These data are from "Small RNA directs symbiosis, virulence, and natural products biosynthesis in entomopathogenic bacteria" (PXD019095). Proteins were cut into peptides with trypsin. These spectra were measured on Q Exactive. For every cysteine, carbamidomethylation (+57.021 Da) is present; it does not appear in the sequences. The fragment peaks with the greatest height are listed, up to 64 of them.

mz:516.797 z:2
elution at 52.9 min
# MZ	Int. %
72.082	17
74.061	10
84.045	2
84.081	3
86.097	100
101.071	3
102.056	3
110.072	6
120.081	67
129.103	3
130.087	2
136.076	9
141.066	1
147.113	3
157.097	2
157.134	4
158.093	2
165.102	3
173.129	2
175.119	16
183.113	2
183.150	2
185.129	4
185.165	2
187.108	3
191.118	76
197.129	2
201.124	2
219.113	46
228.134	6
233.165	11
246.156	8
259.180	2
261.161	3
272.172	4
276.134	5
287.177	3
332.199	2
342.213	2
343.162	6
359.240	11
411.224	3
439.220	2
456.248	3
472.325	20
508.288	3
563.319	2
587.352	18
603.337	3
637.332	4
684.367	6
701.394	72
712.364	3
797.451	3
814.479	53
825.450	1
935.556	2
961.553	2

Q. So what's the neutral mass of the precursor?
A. Evaluating 2 × (m/z − 1.00728) gives 1031.579 Da.

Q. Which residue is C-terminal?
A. It is arginine (R).

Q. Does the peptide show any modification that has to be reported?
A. No, none to report.

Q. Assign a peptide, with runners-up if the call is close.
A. AFINDLLAR, firm, 99%

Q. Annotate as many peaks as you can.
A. {"175.12": "y1", "246.16": "y2", "359.24": "y3", "472.33": "y4", "587.35": "y5", "701.39": "y6", "814.48": "y7", "961.55": "y8", "219.11": "b2", "332.20": "b3", "158.09": "y1-17", "342.21": "y3-17", "684.37": "y6-17", "797.45": "y7-17", "191.12": "a2", "508.29": "precursor-17(2+)", "157.13": "int LA-28", "185.13": "int LA", "228.13": "int IN", "233.17": "int FI-28", "261.16": "int FI", "343.16": "int IND", "456.25": "int INDL", "86.10": "immonium L/I", "120.08": "immonium F"}

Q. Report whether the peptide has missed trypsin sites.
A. No.

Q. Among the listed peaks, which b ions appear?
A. b2 and b3.